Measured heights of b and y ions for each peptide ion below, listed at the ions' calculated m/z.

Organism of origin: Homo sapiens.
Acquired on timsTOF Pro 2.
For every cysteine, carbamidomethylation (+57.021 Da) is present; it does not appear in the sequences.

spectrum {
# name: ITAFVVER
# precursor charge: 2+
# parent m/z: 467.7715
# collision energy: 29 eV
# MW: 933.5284
304.162=18.6 y2+
403.230=56.4 y3+
502.298=82.9 y4+
649.367=34.3 y5+
720.404=65.7 y6+
821.452=100.0 y7+
}

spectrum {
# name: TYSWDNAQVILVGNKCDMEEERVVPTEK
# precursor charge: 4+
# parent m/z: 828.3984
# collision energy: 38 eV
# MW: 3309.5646
265.118=86.2 b2+
276.155=80.5 y2+
352.150=77.0 b3+
414.751=62.1 y7++
474.256=79.3 y4+
538.230=12.6 b4+
543.793=55.2 y9++
573.324=46.0 y5+
673.835=25.3 y11++
731.348=49.4 y12++
811.363=46.0 y13++
828.494=12.6 y7+
875.411=39.1 y14++
925.449=75.9 b16++
960.943=79.3 y16++
1010.477=27.6 y17++
1048.482=55.2 b18++
1065.464=24.1 b9+
1067.019=100.0 y18++
1086.579=32.2 y9+
1123.561=58.6 y19++
1173.096=50.6 y20++
1178.548=23.0 b10+
1215.622=14.9 y10+
1272.643=12.6 y22++
1346.662=23.0 y11+
1387.178=29.9 y24++
1461.689=57.5 y12+
}

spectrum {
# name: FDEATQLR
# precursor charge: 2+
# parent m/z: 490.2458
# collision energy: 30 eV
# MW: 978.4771
288.203=49.5 y2+
392.145=51.6 b3+
416.262=72.6 y3+
517.309=29.5 y4+
588.346=73.7 y5+
692.289=24.2 b6+
717.389=100.0 y6+
832.416=64.2 y7+
}

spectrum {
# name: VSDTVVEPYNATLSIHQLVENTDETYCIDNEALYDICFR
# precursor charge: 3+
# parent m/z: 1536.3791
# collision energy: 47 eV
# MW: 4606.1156
482.218=18.8 y3+
710.329=31.9 y5+
730.362=75.3 b7+
986.476=100.0 y7+
1320.565=49.3 y21++
}

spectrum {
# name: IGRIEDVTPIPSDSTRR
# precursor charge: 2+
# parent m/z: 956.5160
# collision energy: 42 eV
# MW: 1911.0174
519.300=20.0 y4+
569.341=18.2 b5+
684.367=49.1 b6+
783.436=74.6 b7+
818.411=41.8 y7+
1028.548=47.3 y9+
1094.620=41.8 b10+
1129.596=100.0 y10+
1343.691=36.4 y12+
1393.732=21.8 b13+
}

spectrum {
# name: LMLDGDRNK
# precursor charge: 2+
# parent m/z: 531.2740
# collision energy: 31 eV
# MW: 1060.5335
245.132=16.2 b2+
417.257=22.5 y3+
473.243=4.2 b4+
532.284=10.0 y4+
589.305=100.0 y5+
645.291=1.8 b6+
704.332=85.1 y6+
801.392=6.4 b7+
817.416=92.5 y7+
948.457=21.1 y8+
}